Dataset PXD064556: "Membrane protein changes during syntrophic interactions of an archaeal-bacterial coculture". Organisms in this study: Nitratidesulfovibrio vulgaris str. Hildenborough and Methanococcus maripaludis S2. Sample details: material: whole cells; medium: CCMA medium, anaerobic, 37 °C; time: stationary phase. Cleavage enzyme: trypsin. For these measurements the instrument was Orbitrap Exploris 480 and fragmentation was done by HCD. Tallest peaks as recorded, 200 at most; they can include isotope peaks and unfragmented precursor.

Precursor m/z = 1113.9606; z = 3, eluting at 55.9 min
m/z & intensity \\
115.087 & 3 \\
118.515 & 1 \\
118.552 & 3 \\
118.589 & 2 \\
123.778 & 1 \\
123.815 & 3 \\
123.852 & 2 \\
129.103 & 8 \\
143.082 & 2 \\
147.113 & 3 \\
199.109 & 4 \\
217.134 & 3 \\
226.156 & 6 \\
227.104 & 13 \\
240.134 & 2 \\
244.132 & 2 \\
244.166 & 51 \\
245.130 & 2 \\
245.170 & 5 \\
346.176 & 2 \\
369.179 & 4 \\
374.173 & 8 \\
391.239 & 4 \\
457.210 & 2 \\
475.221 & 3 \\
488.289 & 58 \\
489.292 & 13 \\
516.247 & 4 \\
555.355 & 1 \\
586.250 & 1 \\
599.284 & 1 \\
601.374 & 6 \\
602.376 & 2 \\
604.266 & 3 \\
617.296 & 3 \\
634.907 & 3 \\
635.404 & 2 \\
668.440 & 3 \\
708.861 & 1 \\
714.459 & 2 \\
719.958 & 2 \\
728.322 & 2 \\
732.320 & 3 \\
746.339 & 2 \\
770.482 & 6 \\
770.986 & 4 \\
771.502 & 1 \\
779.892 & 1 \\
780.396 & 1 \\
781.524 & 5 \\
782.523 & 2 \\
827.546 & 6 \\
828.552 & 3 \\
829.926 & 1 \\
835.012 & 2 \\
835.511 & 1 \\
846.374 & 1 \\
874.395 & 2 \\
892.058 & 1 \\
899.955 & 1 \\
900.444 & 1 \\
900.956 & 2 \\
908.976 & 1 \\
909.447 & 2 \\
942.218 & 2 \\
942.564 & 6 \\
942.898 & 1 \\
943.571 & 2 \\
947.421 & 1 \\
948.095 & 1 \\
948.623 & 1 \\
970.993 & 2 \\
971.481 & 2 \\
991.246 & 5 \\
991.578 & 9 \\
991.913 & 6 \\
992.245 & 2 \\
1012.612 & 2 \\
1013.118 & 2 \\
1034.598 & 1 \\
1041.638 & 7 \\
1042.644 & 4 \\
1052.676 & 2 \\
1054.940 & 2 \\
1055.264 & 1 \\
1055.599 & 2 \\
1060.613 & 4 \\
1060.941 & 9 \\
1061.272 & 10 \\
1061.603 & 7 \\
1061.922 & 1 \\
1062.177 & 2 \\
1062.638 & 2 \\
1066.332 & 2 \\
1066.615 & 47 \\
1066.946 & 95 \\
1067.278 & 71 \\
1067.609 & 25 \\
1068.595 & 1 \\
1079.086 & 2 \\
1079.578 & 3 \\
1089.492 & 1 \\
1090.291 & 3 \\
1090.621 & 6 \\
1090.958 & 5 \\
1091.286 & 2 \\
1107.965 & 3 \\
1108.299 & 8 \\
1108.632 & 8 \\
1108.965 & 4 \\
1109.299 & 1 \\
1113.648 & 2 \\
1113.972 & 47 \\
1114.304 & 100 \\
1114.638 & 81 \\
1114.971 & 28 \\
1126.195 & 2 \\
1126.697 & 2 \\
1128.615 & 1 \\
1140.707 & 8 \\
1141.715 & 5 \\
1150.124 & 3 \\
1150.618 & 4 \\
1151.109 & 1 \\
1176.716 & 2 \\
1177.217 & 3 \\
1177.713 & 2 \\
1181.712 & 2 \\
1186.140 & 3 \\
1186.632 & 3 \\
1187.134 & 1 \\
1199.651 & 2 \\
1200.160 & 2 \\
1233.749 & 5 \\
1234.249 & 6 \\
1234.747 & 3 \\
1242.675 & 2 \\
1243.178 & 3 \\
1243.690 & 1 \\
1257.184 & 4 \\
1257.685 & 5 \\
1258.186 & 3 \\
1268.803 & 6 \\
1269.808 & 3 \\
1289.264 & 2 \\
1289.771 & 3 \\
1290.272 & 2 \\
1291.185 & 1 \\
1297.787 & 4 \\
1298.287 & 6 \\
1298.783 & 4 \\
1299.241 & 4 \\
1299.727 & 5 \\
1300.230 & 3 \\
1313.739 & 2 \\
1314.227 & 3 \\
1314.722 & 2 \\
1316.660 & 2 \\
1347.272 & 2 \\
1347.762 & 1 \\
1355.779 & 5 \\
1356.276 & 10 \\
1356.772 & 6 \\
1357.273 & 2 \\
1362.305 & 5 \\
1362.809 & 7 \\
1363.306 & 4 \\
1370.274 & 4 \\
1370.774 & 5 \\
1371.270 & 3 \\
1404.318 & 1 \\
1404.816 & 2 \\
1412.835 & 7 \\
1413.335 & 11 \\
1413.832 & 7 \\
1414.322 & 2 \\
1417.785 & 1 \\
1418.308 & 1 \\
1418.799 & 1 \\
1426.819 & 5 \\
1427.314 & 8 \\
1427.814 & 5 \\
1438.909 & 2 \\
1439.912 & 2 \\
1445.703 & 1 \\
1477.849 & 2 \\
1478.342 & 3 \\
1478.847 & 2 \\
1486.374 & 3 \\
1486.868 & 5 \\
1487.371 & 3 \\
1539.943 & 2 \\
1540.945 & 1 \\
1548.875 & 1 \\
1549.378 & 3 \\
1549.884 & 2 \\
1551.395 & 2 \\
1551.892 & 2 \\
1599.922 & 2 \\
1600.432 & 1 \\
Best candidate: AAPEFTEQNTKVELLETGIKVVDLLIPFPK
Conf.: near certain
Mods: none | Elemental formula: C155H251N35O46 | Error: +6.7 ppm | Matched intensity: 40% | Bonds covered: 26 of 29 | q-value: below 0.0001 | Residues whose order the peaks leave open: K11-V12, G18-I19
Fragment assignments: [(147.113, "y1 +K"), (244.166, "y2 +P"), (391.239, "y3 +F"), (488.289, "y4 +P"), (601.374, "y5 +I"), (714.459, "y6 +L"), (827.546, "y7 +L"), (942.564, "y8 +D"), (1041.638, "y9 +V"), (1140.707, "y10 +V"), (1268.803, "y11 +K"), (634.907, "y11++"), (1438.909, "y13 +GI"), (719.958, "y13++"), (1539.943, "y14 +T"), (770.482, "y14++"), (835.012, "y15++ +E"), (948.095, "y17++ +LL"), (1012.612, "y18++ +E"), (1126.195, "y20++ +KV"), (1176.716, "y21++ +T"), (1233.749, "y22++ +N"), (1297.787, "y23++ +Q"), (1362.305, "y24++ +E"), (1412.835, "y25++ +T"), (1486.374, "y26++ +F"), (143.082, "b2 +AA"), (240.134, "b3 +P"), (369.179, "b4 +E"), (516.247, "b5 +F"), (617.296, "b6 +T"), (746.339, "b7 +E"), (874.395, "b8 +Q"), (1089.492, "b10 +NT"), (1316.660, "b12 +KV"), (1445.703, "b13 +E"), (779.892, "b14++ +L"), (1150.124, "b21++"), (1199.651, "b22++ +V"), (1257.184, "b23++ +D"), (1370.274, "b25++ +LL"), (1548.875, "b28++ +IPF"), (129.103, "y1-H2O"), (226.156, "y2-H2O"), (1289.264, "y23-NH3++"), (1404.318, "y25-NH3++"), (1477.849, "y26-NH3++"), (599.284, "b6-H2O"), (728.322, "b7-H2O"), (970.993, "b18-H2O++"), (971.481, "b18-NH3++"), (1417.785, "b26-H2O++"), (115.087, "a2"), (1107.965, "precursor-H2O+++"), (1108.299, "precursor-NH3+++"), (199.109, "int. PE-CO"), (217.134, "int. PF-CO"), (227.104, "int. PE"), (245.130, "int. PF"), (374.173, "int. PEF"), (475.221, "int. PEFT"), (604.266, "int. PEFTE"), (732.320, "int. PEFTEQ"), (245.170, "y2 13C"), (489.292, "y4 13C"), (602.376, "y5 13C"), (635.404, "y11++ 13C"), (770.986, "y14++ 13C"), (780.396, "b14++ 13C"), (828.552, "y7 13C"), (835.511, "y15++ 13C"), (943.571, "y8 13C"), (1013.118, "y18++ 13C"), (1042.644, "y9 13C"), (1108.632, "precursor-NH3+++ 13C"), (1108.965, "precursor-NH3+++ 13C2"), (1109.299, "precursor-NH3+++ 13C3"), (1126.697, "y20++ 13C"), (1141.715, "y10 13C"), (1150.618, "b21++ 13C"), (1177.217, "y21++ 13C"), (1177.713, "y21++ 13C2"), (1200.160, "b22++ 13C"), (1234.249, "y22++ 13C"), (1234.747, "y22++ 13C2"), (1257.685, "b23++ 13C"), (1258.186, "b23++ 13C2"), (1269.808, "y11 13C"), (1289.771, "y23-NH3++ 13C"), (1290.272, "y23-NH3++ 13C2"), (1298.287, "y23++ 13C"), (1298.783, "y23++ 13C2"), (1362.809, "y24++ 13C"), (1363.306, "y24++ 13C2"), (1370.774, "b25++ 13C"), (1371.270, "b25++ 13C2"), (1404.816, "y25-NH3++ 13C"), (1413.335, "y25++ 13C"), (1413.832, "y25++ 13C2"), (1439.912, "y13 13C"), (1478.342, "y26-NH3++ 13C"), (1478.847, "y26-NH3++ 13C2"), (1486.868, "y26++ 13C"), (1487.371, "y26++ 13C2"), (1540.945, "y14 13C"), (1549.378, "b28++ 13C"), (1549.884, "b28++ 13C2")]